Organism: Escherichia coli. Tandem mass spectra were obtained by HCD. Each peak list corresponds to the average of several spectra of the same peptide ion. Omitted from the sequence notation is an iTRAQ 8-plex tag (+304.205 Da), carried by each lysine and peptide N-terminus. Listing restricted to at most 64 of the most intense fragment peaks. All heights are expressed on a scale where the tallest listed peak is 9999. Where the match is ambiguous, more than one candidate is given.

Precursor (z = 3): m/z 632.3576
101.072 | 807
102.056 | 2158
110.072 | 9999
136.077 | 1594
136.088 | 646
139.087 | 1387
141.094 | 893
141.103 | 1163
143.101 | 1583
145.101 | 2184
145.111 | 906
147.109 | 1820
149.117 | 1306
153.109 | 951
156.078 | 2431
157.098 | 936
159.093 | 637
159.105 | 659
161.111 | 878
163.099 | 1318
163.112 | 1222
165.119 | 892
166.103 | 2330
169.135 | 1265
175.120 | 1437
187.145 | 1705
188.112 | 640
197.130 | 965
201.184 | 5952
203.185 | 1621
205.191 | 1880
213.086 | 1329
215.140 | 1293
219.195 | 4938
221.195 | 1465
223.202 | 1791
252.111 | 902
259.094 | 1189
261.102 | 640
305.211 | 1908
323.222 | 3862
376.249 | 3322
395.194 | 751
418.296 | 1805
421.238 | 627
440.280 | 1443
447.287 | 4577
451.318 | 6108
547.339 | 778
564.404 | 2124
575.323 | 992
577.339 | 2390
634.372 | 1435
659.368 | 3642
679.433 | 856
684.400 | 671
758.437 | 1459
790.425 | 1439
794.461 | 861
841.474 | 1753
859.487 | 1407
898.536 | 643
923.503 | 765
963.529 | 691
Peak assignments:
y1	451.318
y2	564.404
y3	679.433
y4	794.461
y5	923.503
b1	376.249
b2	447.287
b4	659.368
b5	758.437
b6	859.487
b6-H2O	841.474
imm E	102.056
cleaved tag	305.211
Match: AAPDVTLEDDLK
How sure: secure
Next best: none
Modified residues: only the fixed ones
Molecular formula: C69[13C]14H139N19[15N]2O28
Monoisotopic mass: 1894.0509 Da
Cleavages seen: 10 of 11
Residues whose order the peaks leave open: P3-D4